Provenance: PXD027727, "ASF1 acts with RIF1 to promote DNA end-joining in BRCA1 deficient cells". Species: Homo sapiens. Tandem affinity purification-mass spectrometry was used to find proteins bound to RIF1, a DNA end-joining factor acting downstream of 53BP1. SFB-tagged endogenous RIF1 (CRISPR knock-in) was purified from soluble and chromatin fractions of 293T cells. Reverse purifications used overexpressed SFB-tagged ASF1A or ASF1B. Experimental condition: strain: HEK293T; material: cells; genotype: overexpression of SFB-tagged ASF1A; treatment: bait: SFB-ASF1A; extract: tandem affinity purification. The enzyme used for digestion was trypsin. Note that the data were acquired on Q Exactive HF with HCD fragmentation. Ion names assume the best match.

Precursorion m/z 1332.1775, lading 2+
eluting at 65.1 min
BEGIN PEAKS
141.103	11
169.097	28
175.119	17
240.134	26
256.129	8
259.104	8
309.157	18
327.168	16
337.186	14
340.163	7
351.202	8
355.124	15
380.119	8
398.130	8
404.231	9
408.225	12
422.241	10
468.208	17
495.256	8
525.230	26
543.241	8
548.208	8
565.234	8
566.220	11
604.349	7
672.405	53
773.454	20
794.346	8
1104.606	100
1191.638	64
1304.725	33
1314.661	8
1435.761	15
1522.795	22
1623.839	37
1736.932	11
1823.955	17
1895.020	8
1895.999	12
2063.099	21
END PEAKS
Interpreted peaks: 175.119 -> y_1; 672.405 -> y_6; 773.454 -> y_7; 1104.606 -> y_10; 1191.638 -> y_11; 1304.725 -> y_12; 1435.761 -> y_13; 1522.795 -> y_14; 1623.839 -> y_15; 1736.932 -> y_16; 1823.955 -> y_17; 2063.099 -> y_20; 259.104 -> b_3; 141.103 -> int. PA-CO; 169.097 -> int. PA; 240.134 -> int. APA; 256.129 -> int. SPA; 327.168 -> int. PAAS; 337.186 -> int. PAPA; 408.225 -> int. PAPAA; 495.256 -> int. PAPAAS
Proposed sequence: GNSSSPAPAASITSMLSPSFTPTSVIR
Reliability: 99%
Other candidates: none
Modified residues: none | Chemical formula: C114H187N31O40S | Calculated monoisotopic mass: 2662.3272 Da | Cleavages seen: 13 of 26 | Protein match: Eukaryotic translation initiation factor 4E transporter (EIF4ENIF1, Q9NRA8) | Species: Homo sapiens | Stretches of unproven order: G1-S3, S4-A7, P8-A10, P18-F20, P22-I26